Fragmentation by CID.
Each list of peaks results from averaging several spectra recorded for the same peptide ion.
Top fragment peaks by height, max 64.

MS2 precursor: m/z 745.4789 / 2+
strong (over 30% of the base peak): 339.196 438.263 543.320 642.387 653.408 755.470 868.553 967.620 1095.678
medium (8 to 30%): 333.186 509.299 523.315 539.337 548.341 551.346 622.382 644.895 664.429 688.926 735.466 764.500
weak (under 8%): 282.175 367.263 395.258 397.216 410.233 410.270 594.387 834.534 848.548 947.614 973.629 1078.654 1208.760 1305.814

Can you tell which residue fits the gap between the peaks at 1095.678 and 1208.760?
A difference of 113.082 is observed; it matches leucine or isoleucine (L/I), residue mass 113.084.

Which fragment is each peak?
282.175 (b3), 333.186 (y2), 339.196 (internal-PIQ), 367.263 (a4), 395.258 (b4), 397.216 (internal-PIW), 410.233 (internal-APIQ), 438.263 (internal-PIQV), 523.315 (b5), 543.320 (y4), 548.341 (y9++), 551.346 (internal-PIQVI), 594.387 (a6), 622.382 (b6), 642.387 (y5), 644.895 (y11-NH3++), 653.408 (y11++), 664.429 (internal-PIQVII), 688.926 (y12++), 735.466 (b7), 755.470 (y6), 848.548 (b8), 868.553 (y7), 947.614 (b9), 967.620 (y8), 1078.654 (y9-NH3), 1095.678 (y9), 1208.760 (y10), 1305.814 (y11)

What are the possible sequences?
IAPIQVIIVPIWK
Match confidence: 99%
Could also be: none close